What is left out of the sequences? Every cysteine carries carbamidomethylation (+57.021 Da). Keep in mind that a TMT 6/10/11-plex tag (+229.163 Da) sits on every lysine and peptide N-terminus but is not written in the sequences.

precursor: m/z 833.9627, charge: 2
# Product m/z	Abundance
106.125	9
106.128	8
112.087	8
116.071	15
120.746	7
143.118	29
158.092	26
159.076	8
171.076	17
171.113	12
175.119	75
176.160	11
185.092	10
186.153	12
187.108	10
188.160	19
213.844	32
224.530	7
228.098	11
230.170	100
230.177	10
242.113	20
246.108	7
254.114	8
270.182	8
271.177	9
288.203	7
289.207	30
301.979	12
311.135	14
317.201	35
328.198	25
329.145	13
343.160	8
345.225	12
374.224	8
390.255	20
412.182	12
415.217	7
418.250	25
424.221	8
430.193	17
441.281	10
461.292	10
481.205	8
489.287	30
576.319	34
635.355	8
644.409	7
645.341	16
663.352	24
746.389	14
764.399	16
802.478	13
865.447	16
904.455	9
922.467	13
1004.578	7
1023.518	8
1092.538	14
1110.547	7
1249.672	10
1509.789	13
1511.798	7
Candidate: STASSTTGTSVLGIR
Confidence: confident
Close rivals: none
Theoretical neutral mass: 1665.9100 Da | Intensity explained: 70% | From protein: Proteasome subunit beta type-4 (Prosbeta7, Q9VNA5) | Position in protein: 50-64 | Neutral mass: 1665.911 Da | Peptide ends: one end was not made by the enzyme | Stretches of unproven order: V11-L12
Fragment ions:
112.087	imm R-NH3
143.118	LG-CO internal
158.092	y1-NH3
159.076	AS internal
171.113	LG internal
175.119	y1
187.108	SV internal
228.098	ASS-H2O internal
230.170	tag ion
246.108	ASS internal
270.182	VLG internal
271.177	y2-NH3
288.203	y2
289.207	a1
317.201	b1
328.198	y3-NH3
345.225	y3
390.255	a2
418.250	b2
441.281	y4-NH3
461.292	a3
489.287	b3
576.319	b4
635.355	a5
644.409	y6
645.341	b5-H2O
663.352	b5
746.389	b6-H2O
764.399	b6
802.478	y8
865.447	b7
904.455	b8-H2O
922.467	b8
1004.578	y10
1023.518	b9
1092.538	b10-H2O
1110.547	b10
1249.672	y13

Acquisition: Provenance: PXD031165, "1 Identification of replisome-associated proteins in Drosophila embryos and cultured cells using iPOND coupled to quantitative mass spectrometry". Derived from Drosophila melanogaster. Sample conditions: material: whole embryos; time: 3-5 h after egg laying (post-MZT); extract: iPOND streptavidin pull-down of EdU-labelled nascent chromatin; multiplexed conditions: EdU pulse and thymidine chase replicates. The protease used was trypsin. Acquired with HCD fragmentation.